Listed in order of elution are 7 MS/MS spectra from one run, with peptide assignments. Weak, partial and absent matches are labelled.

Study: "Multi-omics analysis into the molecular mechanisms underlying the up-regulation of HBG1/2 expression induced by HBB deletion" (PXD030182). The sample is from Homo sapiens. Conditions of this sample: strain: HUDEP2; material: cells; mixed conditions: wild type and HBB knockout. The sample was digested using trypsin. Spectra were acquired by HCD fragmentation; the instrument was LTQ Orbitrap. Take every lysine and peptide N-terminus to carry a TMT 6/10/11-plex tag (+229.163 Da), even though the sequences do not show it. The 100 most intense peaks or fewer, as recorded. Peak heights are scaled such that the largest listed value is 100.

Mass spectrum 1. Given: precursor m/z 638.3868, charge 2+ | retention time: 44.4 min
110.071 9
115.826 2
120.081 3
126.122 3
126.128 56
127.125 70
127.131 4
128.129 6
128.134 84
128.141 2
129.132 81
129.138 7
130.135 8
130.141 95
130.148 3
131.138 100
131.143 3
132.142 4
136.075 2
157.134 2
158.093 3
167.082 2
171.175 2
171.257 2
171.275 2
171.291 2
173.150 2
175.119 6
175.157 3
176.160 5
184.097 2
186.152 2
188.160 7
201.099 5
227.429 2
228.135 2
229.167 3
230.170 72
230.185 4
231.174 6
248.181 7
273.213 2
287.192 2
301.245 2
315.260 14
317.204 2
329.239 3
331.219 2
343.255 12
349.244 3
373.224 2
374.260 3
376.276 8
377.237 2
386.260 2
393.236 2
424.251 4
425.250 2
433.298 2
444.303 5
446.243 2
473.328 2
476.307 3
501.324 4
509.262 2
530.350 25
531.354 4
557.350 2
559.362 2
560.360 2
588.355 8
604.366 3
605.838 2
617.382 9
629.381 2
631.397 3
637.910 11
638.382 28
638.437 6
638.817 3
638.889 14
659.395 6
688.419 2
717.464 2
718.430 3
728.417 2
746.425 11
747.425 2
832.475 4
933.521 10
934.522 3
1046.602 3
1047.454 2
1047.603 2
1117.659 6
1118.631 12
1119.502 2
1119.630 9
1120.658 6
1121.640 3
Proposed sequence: LTGSAST[Dehydrated]AK - fairly high, 85%
Calculated monoisotopic mass: 1274.7600 Da
Cleavages seen: 7 of 8
Order not fixed by the main ion series: T7-A8
What each peak is: 131.14 [reporter]; 130.14 [reporter]; 128.13 [reporter]; 129.13 [reporter]; 230.17 [whole tag]; 127.13 [reporter]; 126.13 [reporter]; 530.35 [y3]; 315.26 [a1]; 343.26 [b1]; 746.43 [b6]; 933.52 [y8]; 617.38 [y4]; 376.28 [y1]; 130.14 [reporter]; 588.36 [b4]; 129.14 [reporter]; 659.40 [b5]; 128.13 [reporter]; 231.17 [whole tag iso1]; 444.30 [b2]; 127.13 [reporter]; 501.32 [b3]; 832.48 [y7]; 132.14 [reporter iso1]; 531.35 [y3 iso1]; 130.15 [reporter]; 131.14 [reporter]; 718.43 [a6]; 934.52 [y8 iso1]; 631.40 [a5]; 126.12 [reporter]; 560.36 [a4]; 128.14 [reporter]; 728.42 [b6-H2O]; 688.42 [y5]; 747.43 [b6 iso1]; 629.38 [precursor-H2O^2]; 473.33 [a3]

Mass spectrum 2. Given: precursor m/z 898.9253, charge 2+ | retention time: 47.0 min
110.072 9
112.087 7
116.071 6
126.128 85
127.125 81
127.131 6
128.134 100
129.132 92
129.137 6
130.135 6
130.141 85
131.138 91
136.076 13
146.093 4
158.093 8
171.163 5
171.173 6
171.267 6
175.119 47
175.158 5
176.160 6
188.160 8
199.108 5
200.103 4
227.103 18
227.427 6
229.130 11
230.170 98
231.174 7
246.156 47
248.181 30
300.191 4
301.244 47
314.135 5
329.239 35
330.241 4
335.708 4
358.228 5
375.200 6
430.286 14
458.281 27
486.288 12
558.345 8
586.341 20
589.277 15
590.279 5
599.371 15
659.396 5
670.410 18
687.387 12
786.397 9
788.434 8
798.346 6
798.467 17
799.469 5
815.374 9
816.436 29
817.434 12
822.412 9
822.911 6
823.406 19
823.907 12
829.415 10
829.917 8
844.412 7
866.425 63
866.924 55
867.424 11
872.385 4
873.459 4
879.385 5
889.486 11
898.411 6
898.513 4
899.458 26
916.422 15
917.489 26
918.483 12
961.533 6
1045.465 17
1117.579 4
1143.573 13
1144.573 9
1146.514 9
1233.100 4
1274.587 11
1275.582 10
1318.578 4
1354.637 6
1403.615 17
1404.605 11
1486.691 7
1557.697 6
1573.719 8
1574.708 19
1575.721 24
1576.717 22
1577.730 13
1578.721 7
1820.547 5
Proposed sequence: VEQTETPEM[Oxidation]MEAR picked at isotope +1 - low, 55% / VEQTETPEMM[Oxidation]EAR picked at isotope +1 - low, 40%
What each peak is for the leading candidate: 128.13 [reporter]; 230.17 [whole tag]; 129.13 [reporter]; 131.14 [reporter]; 126.13 [reporter]; 130.14 [reporter]; 127.13 [reporter]; 866.43 [precursor-CH4SO^2]; 866.92 [precursor-CH4SO^2 iso1]; 301.24 [a1]; 175.12 [y1]; 246.16 [y2]; 329.24 [b1]; 816.44 [b5]; 458.28 [b2]; 917.49 [b6]; 586.34 [b3]; 1403.62 [y12-CH4SO]; 1045.47 [y9-CH4SO]; 589.28 [y5-CH4SO]; 916.42 [y8-CH4SO]; 430.29 [a2]; 1143.57 [b8]; 817.43 [b5 iso1]; 687.39 [b4]; 889.49 [a6]; 867.42 [precursor-CH4SO^2 iso2]; 229.13 [y2-NH3]; 815.37 [y7-CH4SO]; 1144.57 [b8 iso1]; 1146.51 [y10-CH4SO]; 788.43 [a5]; 558.35 [a3]; 158.09 [y1-NH3]; 112.09 [R-NH3 immonium]; 1486.69 [b11-CH4SO]; 231.17 [whole tag iso1]; 130.14 [reporter]; 129.14 [reporter]; 375.20 [y3]; 127.13 [reporter]; 659.40 [a4]; 590.28 [y5-CH4SO iso1]; 330.24 [b1 iso1]

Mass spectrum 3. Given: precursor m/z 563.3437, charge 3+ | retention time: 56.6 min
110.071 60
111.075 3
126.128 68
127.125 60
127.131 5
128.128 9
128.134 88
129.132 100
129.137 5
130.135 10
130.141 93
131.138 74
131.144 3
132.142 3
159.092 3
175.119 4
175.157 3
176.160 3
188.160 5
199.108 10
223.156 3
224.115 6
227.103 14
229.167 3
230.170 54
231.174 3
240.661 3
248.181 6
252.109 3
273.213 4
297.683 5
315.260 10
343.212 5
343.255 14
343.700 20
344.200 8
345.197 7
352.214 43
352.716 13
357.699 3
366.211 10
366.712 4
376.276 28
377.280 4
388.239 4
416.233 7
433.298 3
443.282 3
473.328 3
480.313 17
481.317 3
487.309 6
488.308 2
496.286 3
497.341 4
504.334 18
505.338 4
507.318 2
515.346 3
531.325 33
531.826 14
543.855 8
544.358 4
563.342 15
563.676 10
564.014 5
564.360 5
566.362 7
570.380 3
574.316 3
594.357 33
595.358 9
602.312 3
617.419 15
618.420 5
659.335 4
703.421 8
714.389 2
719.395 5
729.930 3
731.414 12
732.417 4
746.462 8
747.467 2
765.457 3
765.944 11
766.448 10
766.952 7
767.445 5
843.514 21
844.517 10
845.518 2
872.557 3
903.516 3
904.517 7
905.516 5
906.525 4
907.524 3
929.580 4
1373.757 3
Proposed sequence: IHNHLPEIQK picked at isotope +1 - high, 99%
Calculated monoisotopic mass: 1685.9983 Da
Cleavages seen: 9 of 9
Order not fixed by the main ion series: none
What each peak is: 129.13 [reporter]; 130.14 [reporter]; 128.13 [reporter]; 131.14 [reporter]; 126.13 [reporter]; 110.07 [H immonium]; 127.13 [reporter]; 230.17 [whole tag]; 594.36 [b3]; 376.28 [y1]; 843.51 [y5]; 504.33 [y2]; 480.31 [b2]; 617.42 [y3]; 343.26 [b1]; 227.10 [int PE]; 731.41 [b4]; 315.26 [a1]; 844.52 [y5 iso1]; 199.11 [int PE-CO]; 366.21 [b4^2]; 130.14 [reporter]; 595.36 [b3 iso1]; 128.13 [reporter]; 703.42 [a4]; 746.46 [y4]; 566.36 [a3]; 487.31 [y2-NH3]; 224.12 [int HN-CO]; 129.14 [reporter]; 297.68 [b3^2]; 618.42 [y3 iso1]; 127.13 [reporter]; 366.71 [b4^2 iso1]; 732.42 [b4 iso1]; 505.34 [y2 iso1]; 377.28 [y1 iso1]; 131.14 [reporter]; 240.66 [b2^2]; 357.70 [b4-NH3^2]; 231.17 [whole tag iso1]; 111.08 [H immonium iso1]; 132.14 [reporter iso1]; 252.11 [int HN]; 481.32 [b2 iso1]; 845.52 [y5 iso2]; 488.31 [y2-NH3 iso1]; 714.39 [b4-NH3]; 747.47 [y4 iso1]

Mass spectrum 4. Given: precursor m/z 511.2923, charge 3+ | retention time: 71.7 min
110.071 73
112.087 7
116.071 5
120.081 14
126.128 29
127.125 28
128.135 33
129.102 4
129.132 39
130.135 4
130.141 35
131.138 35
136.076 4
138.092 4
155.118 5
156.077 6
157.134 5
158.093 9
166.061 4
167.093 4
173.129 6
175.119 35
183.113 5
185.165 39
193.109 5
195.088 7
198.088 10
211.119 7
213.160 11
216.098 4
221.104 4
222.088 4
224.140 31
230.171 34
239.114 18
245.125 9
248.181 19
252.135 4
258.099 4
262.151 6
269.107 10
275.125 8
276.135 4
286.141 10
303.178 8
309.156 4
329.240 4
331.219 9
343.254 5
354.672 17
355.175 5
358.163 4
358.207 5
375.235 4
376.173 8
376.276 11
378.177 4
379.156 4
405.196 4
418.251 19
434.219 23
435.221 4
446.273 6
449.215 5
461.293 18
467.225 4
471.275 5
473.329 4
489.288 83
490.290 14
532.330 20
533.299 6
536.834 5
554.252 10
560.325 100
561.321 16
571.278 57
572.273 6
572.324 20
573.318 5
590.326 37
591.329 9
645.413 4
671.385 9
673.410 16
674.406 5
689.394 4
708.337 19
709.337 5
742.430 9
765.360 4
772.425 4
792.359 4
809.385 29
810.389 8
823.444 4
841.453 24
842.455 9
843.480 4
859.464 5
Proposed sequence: no reliable match

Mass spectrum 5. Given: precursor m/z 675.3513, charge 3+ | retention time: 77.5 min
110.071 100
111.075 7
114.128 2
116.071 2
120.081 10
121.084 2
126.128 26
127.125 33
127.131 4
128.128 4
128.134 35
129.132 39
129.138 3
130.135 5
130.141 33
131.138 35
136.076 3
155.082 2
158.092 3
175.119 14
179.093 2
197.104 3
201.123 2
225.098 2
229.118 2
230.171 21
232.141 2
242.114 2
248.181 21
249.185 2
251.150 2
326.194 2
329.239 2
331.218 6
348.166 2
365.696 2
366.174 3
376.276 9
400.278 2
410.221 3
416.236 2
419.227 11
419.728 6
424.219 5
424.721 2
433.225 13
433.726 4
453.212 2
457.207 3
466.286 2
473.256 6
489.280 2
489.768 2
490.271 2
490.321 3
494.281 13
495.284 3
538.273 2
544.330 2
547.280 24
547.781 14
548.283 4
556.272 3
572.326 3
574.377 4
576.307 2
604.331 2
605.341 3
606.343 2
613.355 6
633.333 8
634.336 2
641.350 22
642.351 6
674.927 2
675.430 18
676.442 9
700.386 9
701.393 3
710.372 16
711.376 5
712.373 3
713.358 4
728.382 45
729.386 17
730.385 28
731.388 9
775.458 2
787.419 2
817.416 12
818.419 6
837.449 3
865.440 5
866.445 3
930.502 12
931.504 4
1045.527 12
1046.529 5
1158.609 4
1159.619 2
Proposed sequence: TYFSHLDLSPGSSQVR picked at isotope +1 - fairly high, 90%
Calculated monoisotopic mass: 2022.0373 Da
Cleavages seen: 13 of 15
Order not fixed by the main ion series: S13-V15
What each peak is: 110.07 [H immonium]; 728.38 [b4]; 129.13 [reporter]; 128.13 [reporter]; 131.14 [reporter]; 130.14 [reporter]; 127.13 [reporter]; 730.39 [y7]; 126.13 [reporter]; 547.28 [b7^2]; 641.35 [b3]; 230.17 [whole tag]; 729.39 [b4 iso1]; 710.37 [b4-H2O]; 547.78 [b7^2 iso1]; 175.12 [y1]; 433.23 [b5^2]; 494.28 [b2]; 1045.53 [y10]; 817.42 [y8]; 930.50 [y9]; 120.08 [F immonium]; 731.39 [y7 iso1]; 700.39 [a4]; 633.33 [y6]; 111.08 [H immonium iso1]; 642.35 [b3 iso1]; 613.36 [a3]; 818.42 [y8 iso1]; 331.22 [b1]; 1046.53 [y10 iso1]; 865.44 [b5]; 424.22 [b5-H2O^2]; 711.38 [b4-H2O iso1]; 130.14 [reporter]; 433.73 [b5^2 iso1]; 931.50 [y9 iso1]; 128.13 [reporter]; 1158.61 [y11]; 127.13 [reporter]; 548.28 [b7^2 iso2]; 713.36 [y7-NH3]; 197.10 [int SH-CO]; 129.14 [reporter]; 495.28 [b2 iso1]; 712.37 [b4-H2O iso2]; 158.09 [y1-NH3]; 457.21 [int PGSSQ]; 837.45 [a5]; 701.39 [a4 iso1]; 556.27 [int PGSSQV]; 136.08 [Y immonium]; 866.45 [b5 iso1]; 251.15 [int HL]; 242.11 [int SPG]; 576.31 [y5]; 201.12 [int LS]; 538.27 [b7-H2O^2]; 121.08 [F immonium iso1]; 489.28 [y4]; 225.10 [int SH]; 1159.62 [y11 iso1]; 365.70 [y7^2]; 490.27 [b6^2 iso1]; 466.29 [a2]; 229.12 [int LD]; 424.72 [b5-H2O^2 iso1]; 453.21 [int SHLD]; 155.08 [int PG]; 489.77 [b6^2]; 634.34 [y6 iso1]

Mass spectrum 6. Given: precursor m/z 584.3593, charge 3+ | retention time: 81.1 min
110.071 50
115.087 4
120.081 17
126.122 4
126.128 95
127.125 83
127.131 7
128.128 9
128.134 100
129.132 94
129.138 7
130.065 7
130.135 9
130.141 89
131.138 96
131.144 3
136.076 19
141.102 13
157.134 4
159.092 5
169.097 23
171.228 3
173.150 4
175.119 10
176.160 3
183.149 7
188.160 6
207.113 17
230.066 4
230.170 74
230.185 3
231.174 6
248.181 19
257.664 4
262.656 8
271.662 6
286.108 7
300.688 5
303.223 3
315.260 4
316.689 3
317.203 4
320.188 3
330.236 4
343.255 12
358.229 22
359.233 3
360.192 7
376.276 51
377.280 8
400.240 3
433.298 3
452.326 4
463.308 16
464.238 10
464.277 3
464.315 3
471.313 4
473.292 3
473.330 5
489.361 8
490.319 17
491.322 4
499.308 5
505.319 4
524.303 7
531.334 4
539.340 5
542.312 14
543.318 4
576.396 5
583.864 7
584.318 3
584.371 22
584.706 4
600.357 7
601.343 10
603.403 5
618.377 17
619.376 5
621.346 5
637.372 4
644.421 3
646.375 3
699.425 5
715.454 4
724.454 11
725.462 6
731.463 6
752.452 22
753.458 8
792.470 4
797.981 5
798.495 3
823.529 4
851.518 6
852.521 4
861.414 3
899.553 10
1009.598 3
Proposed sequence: QPSPIVPALQNK picked at isotope +1 - high, 99%
Calculated monoisotopic mass: 1749.0554 Da
Cleavages seen: 8 of 11
Order not fixed by the main ion series: P2-S3, P4-I5, P7-A8
What each peak is: 128.13 [reporter]; 131.14 [reporter]; 126.13 [reporter]; 129.13 [reporter]; 130.14 [reporter]; 127.13 [reporter]; 230.17 [whole tag]; 376.28 [y1]; 358.23 [b1]; 752.45 [b5]; 490.32 [y2]; 618.38 [y3]; 542.31 [b3]; 724.45 [a5]; 899.55 [y6]; 128.13 [reporter]; 130.14 [reporter]; 753.46 [b5 iso1]; 377.28 [y1 iso1]; 129.14 [reporter]; 127.13 [reporter]; 524.30 [b3-H2O]; 851.52 [b6]; 231.17 [whole tag iso1]; 731.46 [y4]; 725.46 [a5 iso1]; 619.38 [y3 iso1]; 330.24 [a1]; 126.12 [reporter]; 852.52 [b6 iso1]; 823.53 [a6]; 491.32 [y2 iso1]; 543.32 [b3 iso1]; 131.14 [reporter]; 359.23 [b1 iso1]; 473.29 [y2-NH3]

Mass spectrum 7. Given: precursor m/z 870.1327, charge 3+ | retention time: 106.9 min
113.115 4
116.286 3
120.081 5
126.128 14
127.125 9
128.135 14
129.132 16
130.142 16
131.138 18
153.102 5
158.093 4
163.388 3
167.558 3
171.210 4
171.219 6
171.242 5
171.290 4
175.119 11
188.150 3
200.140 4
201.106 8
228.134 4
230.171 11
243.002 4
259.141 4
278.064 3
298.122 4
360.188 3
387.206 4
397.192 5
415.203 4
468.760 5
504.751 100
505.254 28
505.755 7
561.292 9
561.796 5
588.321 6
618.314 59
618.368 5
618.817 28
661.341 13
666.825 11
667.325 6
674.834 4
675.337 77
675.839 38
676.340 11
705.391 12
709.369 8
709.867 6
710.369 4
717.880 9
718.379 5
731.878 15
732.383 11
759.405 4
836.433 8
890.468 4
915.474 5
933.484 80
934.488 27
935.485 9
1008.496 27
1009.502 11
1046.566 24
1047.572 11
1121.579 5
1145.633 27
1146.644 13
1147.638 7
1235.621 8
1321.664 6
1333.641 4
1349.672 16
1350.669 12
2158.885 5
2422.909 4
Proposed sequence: RGESSFDINNIVIPMSVAATTR picked at isotope +1 - high, 99%
Calculated monoisotopic mass: 2606.3689 Da
Cleavages seen: 10 of 21
Order not fixed by the main ion series: R1-D7, S16-T21
What each peak is: 504.75 [b7^2]; 933.48 [y9]; 675.34 [b10^2]; 618.31 [b9^2]; 675.84 [b10^2 iso1]; 618.82 [b9^2 iso1]; 505.25 [b7^2 iso1]; 934.49 [y9 iso1]; 1008.50 [b7]; 1145.63 [y11]; 1046.57 [y10]; 131.14 [reporter]; 129.13 [reporter]; 130.14 [reporter]; 1349.67 [b10]; 731.88 [b11^2]; 128.14 [reporter]; 126.13 [reporter]; 1146.64 [y11 iso1]; 1350.67 [b10 iso1]; 705.39 [y7]; 676.34 [b10^2 iso2]; 230.17 [whole tag]; 1047.57 [y10 iso1]; 1009.50 [b7 iso1]; 175.12 [y1]; 666.83 [b10-NH3^2]; 732.38 [b11^2 iso1]; 127.13 [reporter]; 935.49 [y9 iso2]; 561.29 [b8^2]; 836.43 [y8]; 1235.62 [b9]; 505.76 [b7^2 iso2]; 1147.64 [y11 iso2]; 667.33 [b10-NH3^2 iso1]; 1321.66 [a10]; 1121.58 [b8]; 915.47 [y9-H2O]; 120.08 [F immonium]; 561.80 [b8^2 iso1]; 158.09 [y1-NH3]; 228.13 [int IN]; 259.14 [y2-NH3]; 415.20 [int PMSV]; 200.14 [int IN-CO]; 360.19 [y3-NH3]